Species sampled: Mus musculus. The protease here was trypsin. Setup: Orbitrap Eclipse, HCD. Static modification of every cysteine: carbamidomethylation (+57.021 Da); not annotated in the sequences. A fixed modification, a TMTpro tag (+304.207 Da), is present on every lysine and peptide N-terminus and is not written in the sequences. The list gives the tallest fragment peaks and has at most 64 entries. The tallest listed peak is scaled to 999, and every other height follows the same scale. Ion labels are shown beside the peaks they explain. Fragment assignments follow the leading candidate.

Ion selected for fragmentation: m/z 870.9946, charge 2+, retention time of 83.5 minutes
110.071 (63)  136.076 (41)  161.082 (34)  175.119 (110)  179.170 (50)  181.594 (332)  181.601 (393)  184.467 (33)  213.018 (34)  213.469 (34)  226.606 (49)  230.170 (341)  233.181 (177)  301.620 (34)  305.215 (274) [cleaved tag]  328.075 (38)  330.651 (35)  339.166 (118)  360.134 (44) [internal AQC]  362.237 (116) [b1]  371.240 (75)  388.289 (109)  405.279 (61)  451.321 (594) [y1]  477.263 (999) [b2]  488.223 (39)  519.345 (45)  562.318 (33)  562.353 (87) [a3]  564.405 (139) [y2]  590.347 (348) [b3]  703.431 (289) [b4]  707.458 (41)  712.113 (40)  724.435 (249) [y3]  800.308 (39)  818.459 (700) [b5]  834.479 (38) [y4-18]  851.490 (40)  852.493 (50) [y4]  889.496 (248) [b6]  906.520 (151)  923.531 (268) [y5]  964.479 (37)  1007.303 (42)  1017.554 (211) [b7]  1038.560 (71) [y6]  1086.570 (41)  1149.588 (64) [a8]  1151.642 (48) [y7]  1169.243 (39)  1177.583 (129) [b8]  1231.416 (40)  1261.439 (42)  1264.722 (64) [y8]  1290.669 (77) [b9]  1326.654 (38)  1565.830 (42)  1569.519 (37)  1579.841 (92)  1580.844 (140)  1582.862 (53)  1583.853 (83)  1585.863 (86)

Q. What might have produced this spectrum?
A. GDILDAQCLK
Confidence in the match: 99%

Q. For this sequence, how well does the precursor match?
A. theoretical_mz=870.9941; error=+0.5 ppm.